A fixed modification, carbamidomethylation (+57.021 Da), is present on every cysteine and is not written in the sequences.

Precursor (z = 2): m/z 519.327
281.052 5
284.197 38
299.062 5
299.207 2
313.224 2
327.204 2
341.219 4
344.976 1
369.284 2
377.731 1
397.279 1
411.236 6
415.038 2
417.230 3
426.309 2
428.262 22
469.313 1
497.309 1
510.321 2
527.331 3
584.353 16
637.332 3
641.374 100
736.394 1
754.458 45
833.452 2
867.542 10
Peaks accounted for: y4 428.262, y5 527.331, y6 584.353, y7 641.374, y8 754.458, y8^2 377.731, y9 867.542, b3 284.197, b4 397.279, y4-NH3 411.236, a4 369.284, prec-H2O^2 510.321, int LGGV 327.204, int LLGG 341.219
Assignment: GILLGGVPGVR (prob. 0.99)
Modifications: none; Chemical formula: C47H84N14O12; Calculated mass: 1036.6393 Da; Share of listed intensity explained: 89%; Protein's organism: Myxococcus xanthus; Observed mass: 1036.639 Da

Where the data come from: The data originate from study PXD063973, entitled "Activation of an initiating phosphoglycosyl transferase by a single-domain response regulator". Origin (species): Myxococcus xanthus DK 1622. Sample conditions: strain: DK1622 background; material: cells. The protease here was trypsin. Tandem mass spectra were obtained on Orbitrap Exploris 480 by means of HCD fragmentation.